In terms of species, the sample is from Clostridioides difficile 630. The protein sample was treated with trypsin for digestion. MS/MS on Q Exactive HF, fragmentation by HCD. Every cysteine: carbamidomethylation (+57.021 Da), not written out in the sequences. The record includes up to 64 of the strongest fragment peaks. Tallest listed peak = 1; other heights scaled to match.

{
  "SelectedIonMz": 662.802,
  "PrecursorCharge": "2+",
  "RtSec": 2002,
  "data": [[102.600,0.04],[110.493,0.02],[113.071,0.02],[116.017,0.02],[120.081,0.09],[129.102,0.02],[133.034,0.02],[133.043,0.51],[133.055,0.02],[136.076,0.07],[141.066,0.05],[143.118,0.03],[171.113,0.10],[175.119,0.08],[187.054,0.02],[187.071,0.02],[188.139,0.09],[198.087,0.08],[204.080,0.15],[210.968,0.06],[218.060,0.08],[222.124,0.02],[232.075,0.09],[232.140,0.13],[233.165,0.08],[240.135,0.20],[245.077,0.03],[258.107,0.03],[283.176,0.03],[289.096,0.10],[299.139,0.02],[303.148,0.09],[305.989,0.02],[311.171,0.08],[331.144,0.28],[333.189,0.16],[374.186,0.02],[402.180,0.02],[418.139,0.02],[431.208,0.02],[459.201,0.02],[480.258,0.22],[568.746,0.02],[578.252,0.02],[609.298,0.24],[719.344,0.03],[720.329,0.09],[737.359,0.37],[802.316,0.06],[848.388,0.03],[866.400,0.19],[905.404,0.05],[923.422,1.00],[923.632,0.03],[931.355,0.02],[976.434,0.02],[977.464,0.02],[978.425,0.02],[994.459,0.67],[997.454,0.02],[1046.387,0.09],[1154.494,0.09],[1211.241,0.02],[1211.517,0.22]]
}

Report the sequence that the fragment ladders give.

From precursor m/z 662.802 and charge 2+, the neutral mass comes to 1323.589 Da.

The y-ion series, read from the C-terminus, with a start of 19.018 (water plus a proton):
y1 175.119: +156.101 = R
y2 232.140: +57.021 = G
y3 333.189: +101.049 = T
y4 480.258: +147.069 = F
y5 609.298: +129.040 = E
y6 737.359: +128.061 = Q
y7 866.400: +129.041 = E
y8 923.422: +57.022 = G
y9 994.459: +71.037 = A
y10 1154.494: +160.035 = C(+57.02)
y11 1211.517: +57.023 = G
What remains between the final y ion and the whole peptide (MH+)? 113.08 = L/I

b ladder (N-terminus first), start = proton (1.007):
b2 171.113: +170.106 = a gap that could be A + V, or G + L/I
b3 331.144: +160.031 = C(+57.02)
b4 402.180: +71.036 = A
b5 459.201: +57.021 = G

Calculated mass 1323.588 Da; matched peptide LGCAGEQEFTGR. Telling L from I takes more than these masses.

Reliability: 0.99
Fragment annotation: 120.081 F immonium | 133.043 C(cam) immonium | 143.118 a2 | 171.113 b2 | 175.119 y1 | 187.071 int. GE | 204.080 int. CA-28 | 218.060 int. GC | 232.075 int. CA | 232.140 y2 | 258.107 int. EQ | 289.096 int. GCA | 303.148 a3 | 331.144 b3 | 333.189 y3 | 374.186 a4 | 402.180 b4 | 418.139 int. CAGE | 431.208 a5 | 459.201 b5 | 480.258 y4 | 568.746 y10-18^2+ | 609.298 y5 | 719.344 y6-18 | 720.329 y6-17 | 737.359 y6 | 848.388 y7-18 | 866.400 y7 | 905.404 y8-18 | 923.422 y8 | 994.459 y9 | 1154.494 y10 | 1211.517 y11